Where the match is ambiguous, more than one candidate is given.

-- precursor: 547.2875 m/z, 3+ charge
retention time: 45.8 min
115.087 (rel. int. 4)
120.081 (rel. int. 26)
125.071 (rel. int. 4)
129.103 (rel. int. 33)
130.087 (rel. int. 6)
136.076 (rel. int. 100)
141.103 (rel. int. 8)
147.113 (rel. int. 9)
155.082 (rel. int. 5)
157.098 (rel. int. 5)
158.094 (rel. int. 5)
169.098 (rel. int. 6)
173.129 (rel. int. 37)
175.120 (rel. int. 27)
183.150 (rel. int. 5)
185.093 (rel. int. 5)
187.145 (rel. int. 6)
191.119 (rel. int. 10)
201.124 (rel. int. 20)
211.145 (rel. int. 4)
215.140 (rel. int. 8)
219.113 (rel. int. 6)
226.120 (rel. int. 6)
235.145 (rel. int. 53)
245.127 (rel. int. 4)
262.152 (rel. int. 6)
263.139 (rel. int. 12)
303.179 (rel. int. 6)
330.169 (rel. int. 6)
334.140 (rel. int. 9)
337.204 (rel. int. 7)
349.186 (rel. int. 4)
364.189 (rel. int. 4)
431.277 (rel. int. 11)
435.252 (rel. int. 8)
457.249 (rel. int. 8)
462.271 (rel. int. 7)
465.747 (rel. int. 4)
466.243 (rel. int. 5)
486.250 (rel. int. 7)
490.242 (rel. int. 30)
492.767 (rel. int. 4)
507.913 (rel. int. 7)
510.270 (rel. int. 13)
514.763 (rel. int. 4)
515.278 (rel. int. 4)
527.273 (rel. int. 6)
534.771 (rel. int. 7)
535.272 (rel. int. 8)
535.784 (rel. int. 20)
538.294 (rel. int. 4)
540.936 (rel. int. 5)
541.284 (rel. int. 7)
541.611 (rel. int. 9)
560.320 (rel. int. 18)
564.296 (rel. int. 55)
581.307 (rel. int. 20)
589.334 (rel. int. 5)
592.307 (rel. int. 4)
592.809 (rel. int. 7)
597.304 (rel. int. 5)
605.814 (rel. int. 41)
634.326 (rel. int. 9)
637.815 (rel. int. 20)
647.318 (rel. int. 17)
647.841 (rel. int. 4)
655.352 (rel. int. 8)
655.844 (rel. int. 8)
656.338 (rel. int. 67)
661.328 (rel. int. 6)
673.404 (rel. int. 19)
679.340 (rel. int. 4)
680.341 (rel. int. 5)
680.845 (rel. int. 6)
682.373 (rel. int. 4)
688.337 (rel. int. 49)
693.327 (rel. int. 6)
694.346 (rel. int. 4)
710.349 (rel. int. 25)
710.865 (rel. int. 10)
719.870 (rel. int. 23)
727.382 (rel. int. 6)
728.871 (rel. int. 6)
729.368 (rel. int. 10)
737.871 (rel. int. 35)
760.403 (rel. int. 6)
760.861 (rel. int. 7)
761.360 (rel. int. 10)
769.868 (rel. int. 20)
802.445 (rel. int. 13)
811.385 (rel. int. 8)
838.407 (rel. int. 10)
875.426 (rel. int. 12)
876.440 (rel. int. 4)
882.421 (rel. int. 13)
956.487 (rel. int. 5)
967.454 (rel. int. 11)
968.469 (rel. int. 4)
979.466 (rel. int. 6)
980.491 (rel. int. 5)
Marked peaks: y1-NH3 = 158.094, y1 = 175.120, y2 = 303.179, y5²⁺ = 337.204, y3 = 431.277, y7-NH3²⁺ = 457.249, b4 = 510.270, precursor-H2O³⁺ = 541.284, precursor-NH3³⁺ = 541.611, y4 = 560.320, b5 = 581.307, y5 = 673.404, b6-NH3 = 693.327, b6 = 710.349, y6 = 802.445, b7 = 838.407, b8 = 967.454
Possible sequences:
#1 (pyro)-QRELAEQELEKQR (99%)
Mods: cyclisation to pyroglutamate on the N-terminus
Chemical formula: C68H114N22O25
Calculated monoisotopic mass: 1638.8325 Da
Precursor mass error: +4.9 ppm
Intensity explained: 17%
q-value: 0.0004

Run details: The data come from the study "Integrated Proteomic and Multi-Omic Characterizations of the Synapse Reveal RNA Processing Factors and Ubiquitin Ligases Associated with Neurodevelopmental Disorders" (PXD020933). The study's record names Homo sapiens and Mus musculus. The sample: material: cortex; genotype: wild type; treatment: immunoprecipitation with anti-CUL3; time: adult; extract: immunoprecipitate. The protease here was trypsin. Instrument: Q Exactive (fragmentation by HCD).